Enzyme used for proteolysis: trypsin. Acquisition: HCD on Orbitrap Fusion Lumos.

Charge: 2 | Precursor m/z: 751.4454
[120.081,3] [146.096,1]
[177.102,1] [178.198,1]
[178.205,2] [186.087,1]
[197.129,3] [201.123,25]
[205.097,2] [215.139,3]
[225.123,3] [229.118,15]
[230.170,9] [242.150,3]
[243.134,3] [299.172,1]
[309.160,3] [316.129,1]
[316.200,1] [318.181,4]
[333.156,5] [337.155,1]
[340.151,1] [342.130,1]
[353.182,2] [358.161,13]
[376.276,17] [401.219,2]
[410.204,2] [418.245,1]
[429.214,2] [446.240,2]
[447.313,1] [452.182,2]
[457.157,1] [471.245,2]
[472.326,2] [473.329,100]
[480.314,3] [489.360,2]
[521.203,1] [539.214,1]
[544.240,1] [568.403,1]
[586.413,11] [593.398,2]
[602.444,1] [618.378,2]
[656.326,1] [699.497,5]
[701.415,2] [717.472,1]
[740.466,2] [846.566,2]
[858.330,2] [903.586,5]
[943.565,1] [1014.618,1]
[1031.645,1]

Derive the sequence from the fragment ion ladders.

The precursor at m/z 751.4454 with charge 2+ has a neutral mass of 1500.876 Da.

y series | from C-terminus | start H2O + H+ (19.018):
y1 376.276: +357.258 = K(+229.16)
y2 473.329: +97.053 = P
y3 586.413: +113.084 = L/I
y4 699.497: +113.084 = L/I
y5 846.566: +147.069 = F
y6 903.586: +57.020 = G
y7 1031.645: +128.059 = Q
Last y -> MH+ (whole peptide): 470.24 = a gap of unknown composition

b ions: N-terminus first, starting mass one proton (1.007):
b2 229.118: +228.111 = a gap that fits D + L/I, or E + V, or M + P (order open)
b3 358.161: +129.043 = E
b4 471.245: +113.084 = L/I
b6 656.326: +185.081 = a gap that fits A + N, or G + Q (order open)

These steps get as far as [gap 228.111]ELQGFLLPK[TMT6plex], leaving the gaps open. Mass does not tell L from I, so L stands for either.

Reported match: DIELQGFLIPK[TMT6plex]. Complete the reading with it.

Gap 228.111 -> DI (228.111)
Total: 1500.875 Da calculated, 1500.876 Da from the precursor.

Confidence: very high
Fragment annotation: 120.081 = imm(F), 177.102 = int GF-CO, 186.087 = int QG, 201.123 = a2, 205.097 = int GF, 215.139 = int IE-CO, 225.123 = int IE-H2O, 229.118 = b2, 230.170 = tag ion, 242.150 = int LQ, 243.134 = int IE, 299.172 = int LQG, 318.181 = int GFL, 333.156 = int QGF, 340.151 = b3-H2O, 358.161 = b3, 376.276 = y1, 446.240 = int LQGF, 471.245 = b4, 473.329 = y2, 568.403 = y3-H2O, 586.413 = y3, 656.326 = b6, 699.497 = y4, 846.566 = y5, 903.586 = y6, 1014.618 = y7-NH3, 1031.645 = y7